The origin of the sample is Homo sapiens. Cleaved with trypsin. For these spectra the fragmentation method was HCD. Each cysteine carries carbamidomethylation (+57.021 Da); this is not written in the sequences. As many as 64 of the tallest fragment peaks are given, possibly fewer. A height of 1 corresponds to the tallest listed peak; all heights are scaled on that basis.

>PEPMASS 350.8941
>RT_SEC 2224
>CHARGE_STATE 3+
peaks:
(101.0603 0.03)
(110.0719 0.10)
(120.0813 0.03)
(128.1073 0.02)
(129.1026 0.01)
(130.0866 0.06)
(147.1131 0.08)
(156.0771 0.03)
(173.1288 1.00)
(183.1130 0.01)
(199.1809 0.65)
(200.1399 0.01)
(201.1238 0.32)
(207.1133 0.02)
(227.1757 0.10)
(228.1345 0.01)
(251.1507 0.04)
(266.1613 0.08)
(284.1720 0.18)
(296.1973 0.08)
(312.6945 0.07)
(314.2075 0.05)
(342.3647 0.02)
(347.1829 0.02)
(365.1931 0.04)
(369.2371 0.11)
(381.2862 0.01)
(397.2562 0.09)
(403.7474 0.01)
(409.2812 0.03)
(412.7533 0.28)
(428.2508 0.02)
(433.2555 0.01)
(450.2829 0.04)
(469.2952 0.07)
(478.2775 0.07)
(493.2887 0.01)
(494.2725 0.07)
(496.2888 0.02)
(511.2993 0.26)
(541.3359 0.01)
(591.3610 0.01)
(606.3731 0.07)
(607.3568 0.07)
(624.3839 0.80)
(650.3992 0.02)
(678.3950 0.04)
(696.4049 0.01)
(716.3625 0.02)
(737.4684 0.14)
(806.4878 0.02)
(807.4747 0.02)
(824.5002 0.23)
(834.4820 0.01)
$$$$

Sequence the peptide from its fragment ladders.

With a charge of 3+, the precursor at m/z 350.8941 amounts to 1049.660 Da as a neutral molecule.

y series, reading in from the C-terminus, initial value water plus a proton (19.018):
y1 147.1131: +128.0953 = K
y2 284.1720: +137.0589 = H
y3 397.2562: +113.0842 = L/I
y4 511.2993: +114.0431 = N
y5 624.3839: +113.0846 = L/I
y6 737.4684: +113.0845 = L/I
y7 824.5002: +87.0318 = S
Beyond the last y ion, up to the whole peptide (MH+): 226.17 = possibly L/I + L/I

b series, N-terminal end first, starting from the mass of a proton (1.007):
b2 227.1757: +226.1684 = possibly L/I + L/I
b3 314.2075: +87.0318 = S

Partial sequence: <gap 226.1684>SLLNLHK. L = Leu or Ile.

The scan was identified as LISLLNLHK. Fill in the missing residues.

LI accounts for the 226.1684 gap (calc. 226.168).
The whole peptide comes to 1049.660 Da, against 1049.660 measured.

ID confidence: very strong
Peak identities: [(110.07, "Imm-H"), (129.10, "y1-H2O"), (130.09, "y1-NH3"), (147.11, "y1"), (173.13, "int(IS-CO)"), (183.11, "int(IS-H2O)"), (199.18, "a2"), (200.14, "int(LN-CO)"), (201.12, "int(IS)"), (227.18, "b2"), (228.13, "int(LN)"), (251.15, "int(LH)"), (266.16, "y2-H2O"), (284.17, "y2"), (296.20, "b3-H2O"), (312.69, "y5++"), (314.21, "b3"), (365.19, "int(NLH)"), (369.24, "y6++"), (397.26, "y3"), (403.75, "y7-H2O++"), (409.28, "b4-H2O"), (412.75, "y7++"), (428.25, "int(SLLN)"), (469.30, "y8++"), (478.28, "int(LNLH)"), (493.29, "y4-H2O"), (494.27, "y4-NH3"), (511.30, "y4"), (607.36, "y5-NH3"), (624.38, "y5"), (737.47, "y6"), (806.49, "y7-H2O"), (807.47, "y7-NH3"), (824.50, "y7")]